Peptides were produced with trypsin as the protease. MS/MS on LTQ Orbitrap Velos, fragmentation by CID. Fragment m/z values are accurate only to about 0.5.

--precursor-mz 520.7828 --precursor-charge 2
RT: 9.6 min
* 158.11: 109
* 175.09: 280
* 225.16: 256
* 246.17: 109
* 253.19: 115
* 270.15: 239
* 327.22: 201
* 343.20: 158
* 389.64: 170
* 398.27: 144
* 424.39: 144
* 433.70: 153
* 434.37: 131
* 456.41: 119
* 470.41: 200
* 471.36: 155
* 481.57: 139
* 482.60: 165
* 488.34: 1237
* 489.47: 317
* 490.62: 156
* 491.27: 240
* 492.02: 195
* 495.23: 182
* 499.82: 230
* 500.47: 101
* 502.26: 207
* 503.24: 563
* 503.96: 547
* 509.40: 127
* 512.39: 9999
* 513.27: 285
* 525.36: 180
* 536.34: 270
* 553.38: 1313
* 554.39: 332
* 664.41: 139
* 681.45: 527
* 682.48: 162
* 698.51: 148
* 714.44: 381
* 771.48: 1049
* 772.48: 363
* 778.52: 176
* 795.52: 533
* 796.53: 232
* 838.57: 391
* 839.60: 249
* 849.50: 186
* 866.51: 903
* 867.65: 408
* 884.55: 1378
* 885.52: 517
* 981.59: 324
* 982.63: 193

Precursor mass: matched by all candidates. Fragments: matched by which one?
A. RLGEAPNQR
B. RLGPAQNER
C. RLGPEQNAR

C, namely RLGPEQNAR.

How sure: confident, 99%
What each peak is: y1 at 175.09 | y4 at 488.34 | y6 at 714.44 | y7 at 771.48 | y8 at 884.55 | b2 at 270.15 | b3 at 327.22 | b5 at 553.38 | b6 at 681.45 | b7 at 795.52 | b8 at 866.51 | b5-NH3 at 536.34 | a8 at 838.57 | y4 iso1 at 489.47 | b5 iso1 at 554.39 | b6 iso1 at 682.48 | y7 iso1 at 772.48 | b7 iso1 at 796.53 | b8 iso1 at 867.65 | y8 iso1 at 885.52